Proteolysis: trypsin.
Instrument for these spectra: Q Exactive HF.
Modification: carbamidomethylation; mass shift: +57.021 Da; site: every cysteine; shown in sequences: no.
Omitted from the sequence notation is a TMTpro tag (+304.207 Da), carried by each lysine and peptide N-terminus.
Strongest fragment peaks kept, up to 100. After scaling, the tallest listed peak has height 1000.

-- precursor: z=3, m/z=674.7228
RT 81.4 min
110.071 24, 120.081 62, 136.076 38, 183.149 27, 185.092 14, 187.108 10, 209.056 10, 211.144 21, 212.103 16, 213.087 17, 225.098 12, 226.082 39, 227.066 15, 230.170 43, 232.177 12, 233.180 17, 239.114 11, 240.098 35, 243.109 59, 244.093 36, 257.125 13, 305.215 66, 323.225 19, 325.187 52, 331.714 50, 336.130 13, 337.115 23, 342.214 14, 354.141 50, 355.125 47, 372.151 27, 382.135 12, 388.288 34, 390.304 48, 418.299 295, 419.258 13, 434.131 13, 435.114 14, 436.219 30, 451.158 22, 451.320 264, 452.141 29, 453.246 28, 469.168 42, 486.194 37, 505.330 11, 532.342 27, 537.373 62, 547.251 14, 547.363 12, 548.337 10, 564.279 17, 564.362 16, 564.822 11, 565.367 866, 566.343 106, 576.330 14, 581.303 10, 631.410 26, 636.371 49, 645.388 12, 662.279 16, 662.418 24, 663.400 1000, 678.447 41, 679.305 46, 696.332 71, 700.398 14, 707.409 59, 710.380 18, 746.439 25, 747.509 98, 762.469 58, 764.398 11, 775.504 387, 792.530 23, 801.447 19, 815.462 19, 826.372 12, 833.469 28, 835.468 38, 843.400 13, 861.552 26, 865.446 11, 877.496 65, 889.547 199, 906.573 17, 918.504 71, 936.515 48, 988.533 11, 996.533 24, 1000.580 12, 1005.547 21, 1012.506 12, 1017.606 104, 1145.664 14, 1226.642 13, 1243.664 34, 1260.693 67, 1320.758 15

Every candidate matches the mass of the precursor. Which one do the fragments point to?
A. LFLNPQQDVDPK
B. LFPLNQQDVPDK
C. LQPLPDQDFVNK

Answer B: LFPLNQQDVPDK. The b and y ion matches total 12 for A, 14 for B and 3 for C.

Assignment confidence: 99%
Peak assignments: [(120.081, "F immonium"), (183.149, "internal PL-CO"), (185.092, "internal PD-CO"), (211.144, "internal PL"), (213.087, "internal PD"), (243.109, "internal NQ"), (244.093, "internal QD"), (257.125, "internal QQ"), (305.215, "intact tag"), (325.187, "internal PLN"), (372.151, "internal QQD"), (390.304, "a1"), (418.299, "b1"), (451.320, "y1"), (453.246, "internal PLNQ"), (486.194, "internal NQQD"), (537.373, "a2"), (548.337, "y2-H2O"), (565.367, "b2"), (566.343, "y2"), (581.303, "internal PLNQQ"), (645.388, "y3-H2O"), (662.418, "b3"), (663.400, "y3"), (696.332, "internal PLNQQD"), (747.509, "a4"), (762.469, "y4"), (775.504, "b4"), (861.552, "a5"), (877.496, "y5"), (889.547, "b5"), (988.533, "y6-NH3"), (1000.580, "b6-NH3"), (1005.547, "y6"), (1017.606, "b6"), (1145.664, "b7"), (1243.664, "b8-NH3"), (1260.693, "b8")]